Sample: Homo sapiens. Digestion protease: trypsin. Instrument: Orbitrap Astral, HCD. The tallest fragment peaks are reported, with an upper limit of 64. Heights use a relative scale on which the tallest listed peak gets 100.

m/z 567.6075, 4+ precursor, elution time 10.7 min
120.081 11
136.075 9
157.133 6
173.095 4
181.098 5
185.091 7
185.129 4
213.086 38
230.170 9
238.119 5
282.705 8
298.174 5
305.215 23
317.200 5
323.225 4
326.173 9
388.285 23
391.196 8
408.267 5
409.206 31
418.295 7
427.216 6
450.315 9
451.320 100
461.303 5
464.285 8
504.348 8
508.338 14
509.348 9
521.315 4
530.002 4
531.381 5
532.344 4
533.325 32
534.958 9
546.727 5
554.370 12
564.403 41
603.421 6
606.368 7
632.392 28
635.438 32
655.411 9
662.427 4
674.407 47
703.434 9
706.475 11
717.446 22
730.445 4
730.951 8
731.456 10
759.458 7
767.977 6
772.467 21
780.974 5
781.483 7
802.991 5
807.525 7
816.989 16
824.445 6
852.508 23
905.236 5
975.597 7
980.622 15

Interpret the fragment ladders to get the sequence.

The precursor m/z of 567.6075 at charge 4+ translates to a neutral mass of 2266.401 Da.

Start at 19.018 (water plus a proton) and follow the y series from the C-terminus:
y1 451.320: +432.302 = K(+304.21)
y2 564.403: +113.083 = L/I
y3 635.438: +71.035 = A
y4 706.475: +71.037 = A
y5 807.525: +101.050 = T
Subtracting the last y ion from MH+: 1459.88 = a gap that this step does not resolve

From a start of one proton (1.007), the b ions read from the N-terminal end:
b1 418.295: +417.288 = L/I with the terminal +304.21
b2 533.325: +115.030 = D
b3 632.392: +99.067 = V
b4 703.434: +71.042 = A

The complement of y 807.525 lies 757.46 from b 703.434: a gap that this step does not resolve

Partial sequence: (+304.21)-LDVA[757.46 Da]TAALK(+304.21). Any L could be I.

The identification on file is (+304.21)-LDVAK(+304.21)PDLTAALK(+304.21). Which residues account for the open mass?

K(+304.21)PDL accounts for the 757.46 gap (calc. 757.466).
Its calculated mass is 2266.408 Da, and the precursor gives 2266.401.

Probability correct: 99%
Assignments:
157.13	int(AL-CO)
185.09	int(PD-CO)
185.13	int(AL)
213.09	int(PD)
282.71	y2 2+
305.22	intact tag
326.17	int(PDL)
418.30	b1
427.22	int(PDLT)
451.32	y1
504.35	int(AK(+304.21))
533.33	b2
564.40	y2
632.39	b3
635.44	y3
674.41	b7 2+
703.43	b4
706.48	y4
730.95	b8 2+
731.46	b8 2+ iso1
772.47	b9-H2O 2+
781.48	b9 2+
807.53	y5
816.99	b10 2+
852.51	b11 2+